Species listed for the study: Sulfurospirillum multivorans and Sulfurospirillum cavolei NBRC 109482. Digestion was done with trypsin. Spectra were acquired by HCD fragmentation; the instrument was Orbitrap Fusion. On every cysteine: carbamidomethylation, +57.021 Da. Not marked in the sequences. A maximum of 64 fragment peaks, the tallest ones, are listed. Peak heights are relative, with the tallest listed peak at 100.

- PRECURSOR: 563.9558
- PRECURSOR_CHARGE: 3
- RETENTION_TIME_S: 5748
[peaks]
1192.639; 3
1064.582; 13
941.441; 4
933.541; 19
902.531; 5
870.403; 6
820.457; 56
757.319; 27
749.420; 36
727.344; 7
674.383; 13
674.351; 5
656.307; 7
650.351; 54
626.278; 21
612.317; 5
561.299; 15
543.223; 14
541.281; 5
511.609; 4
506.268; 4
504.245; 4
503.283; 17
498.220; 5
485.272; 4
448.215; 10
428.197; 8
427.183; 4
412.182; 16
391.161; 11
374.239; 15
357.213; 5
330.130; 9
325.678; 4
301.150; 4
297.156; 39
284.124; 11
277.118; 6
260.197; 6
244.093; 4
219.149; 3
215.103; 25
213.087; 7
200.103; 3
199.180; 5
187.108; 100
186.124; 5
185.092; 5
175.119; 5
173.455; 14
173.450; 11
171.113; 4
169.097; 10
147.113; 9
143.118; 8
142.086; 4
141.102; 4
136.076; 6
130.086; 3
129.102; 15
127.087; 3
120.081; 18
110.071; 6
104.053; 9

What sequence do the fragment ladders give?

The precursor at m/z 563.9558, charge 3+, has a neutral mass of 1688.846 Da.

y fragments, read from the C-terminus, starting with one water and one proton (19.018):
y1 147.113: +128.095 = K
y2 260.197: +113.084 = L/I
y3 374.239: +114.042 = N
y4 503.283: +129.044 = E
y5 650.351: +147.068 = F
y6 749.420: +99.069 = V
y7 820.457: +71.037 = A
y8 933.541: +113.084 = L/I
y9 1064.582: +131.041 = M
y10 1192.639: +128.057 = Q
From the final y ion to the whole peptide (MH+): 497.21 = a gap, left open

b ladder, read from the N-terminal end, beginning with a proton (1.007):
b2 215.103: +214.096 = perhaps D + V (order unknown)
b3 330.130: +115.027 = D
b4 427.183: +97.053 = P
b5 498.220: +71.037 = A
b6 626.278: +128.058 = Q
b7 757.319: +131.041 = M
b8 870.403: +113.084 = L/I
b9 941.441: +71.038 = A

What the steps support is [214.096 Da]DPAQMLAVFENLK; they leave the rest open. Any L could be I.

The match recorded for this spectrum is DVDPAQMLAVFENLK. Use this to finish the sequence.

214.096 = DV (calculated 214.095)
The whole peptide comes to 1688.844 Da, against 1688.846 measured.

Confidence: very high
Assignments:
  104.053 Imm-M
  120.081 Imm-F
  129.102 y1-H2O
  130.086 y1-NH3
  141.102 internal-PA-CO
  143.118 internal-AV-CO
  147.113 y1
  169.097 internal-PA
  171.113 internal-AV
  185.092 internal-DP-CO
  187.108 a2
  200.103 internal-AQ
  213.087 internal-DP
  215.103 b2
  244.093 internal-EN
  260.197 y2
  277.118 internal-FE
  284.124 internal-DPA
  297.156 internal-PAQ
  325.678 y5^2
  330.130 b3
  357.213 y3-NH3
  374.239 y3
  391.161 internal-FEN
  412.182 internal-DPAQ
  427.183 b4
  428.197 internal-PAQM
  485.272 y4-H2O
  498.220 b5
  503.283 y4
  504.245 internal-FENL
  541.281 internal-PAQML
  612.317 internal-PAQMLA
  626.278 b6
  650.351 y5
  749.420 y6
  757.319 b7
  820.457 y7
  870.403 b8
  933.541 y8
  941.441 b9
  1064.582 y9
  1192.639 y10